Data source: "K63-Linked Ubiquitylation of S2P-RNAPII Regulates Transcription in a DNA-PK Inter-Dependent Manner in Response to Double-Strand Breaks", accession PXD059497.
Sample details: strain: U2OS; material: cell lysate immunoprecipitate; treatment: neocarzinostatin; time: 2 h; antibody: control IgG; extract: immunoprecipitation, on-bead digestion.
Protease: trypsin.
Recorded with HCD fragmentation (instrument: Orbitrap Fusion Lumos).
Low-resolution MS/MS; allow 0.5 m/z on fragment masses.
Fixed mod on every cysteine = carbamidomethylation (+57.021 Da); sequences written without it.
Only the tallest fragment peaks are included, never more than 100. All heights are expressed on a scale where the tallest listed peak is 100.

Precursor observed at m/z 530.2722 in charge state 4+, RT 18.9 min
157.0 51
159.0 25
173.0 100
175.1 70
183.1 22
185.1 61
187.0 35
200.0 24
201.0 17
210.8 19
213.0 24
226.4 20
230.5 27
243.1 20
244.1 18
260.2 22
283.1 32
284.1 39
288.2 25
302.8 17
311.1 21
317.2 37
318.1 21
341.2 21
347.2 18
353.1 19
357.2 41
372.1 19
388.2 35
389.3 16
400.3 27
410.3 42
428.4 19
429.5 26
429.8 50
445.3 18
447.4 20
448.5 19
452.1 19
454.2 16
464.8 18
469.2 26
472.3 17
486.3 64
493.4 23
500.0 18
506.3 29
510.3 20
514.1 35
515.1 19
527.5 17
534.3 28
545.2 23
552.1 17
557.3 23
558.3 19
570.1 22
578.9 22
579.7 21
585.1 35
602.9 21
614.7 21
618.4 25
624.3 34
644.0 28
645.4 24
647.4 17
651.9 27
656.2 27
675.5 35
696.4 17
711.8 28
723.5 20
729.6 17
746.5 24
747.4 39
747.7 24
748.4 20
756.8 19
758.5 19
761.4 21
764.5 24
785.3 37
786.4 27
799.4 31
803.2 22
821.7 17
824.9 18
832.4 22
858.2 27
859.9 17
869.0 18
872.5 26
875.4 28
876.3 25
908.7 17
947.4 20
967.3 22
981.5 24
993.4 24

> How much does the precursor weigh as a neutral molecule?
2117.060 Da, which is the difference m/z − 1.00728 multiplied by 4.

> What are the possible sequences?
1. SRLEVAEAEEEETSIKAAR (99%)

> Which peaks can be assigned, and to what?
y1-H2O+ at 157.0 | y1+ at 175.1 | y3+ at 317.2 | b3+ at 357.2 | y4+ at 445.3 | b4-NH3+ at 469.2 | b4+ at 486.3 | b9++ at 493.4 | y6+ at 645.4 | b6+ at 656.2 | y7+ at 746.5 | b7+ at 785.3 | y8+ at 875.4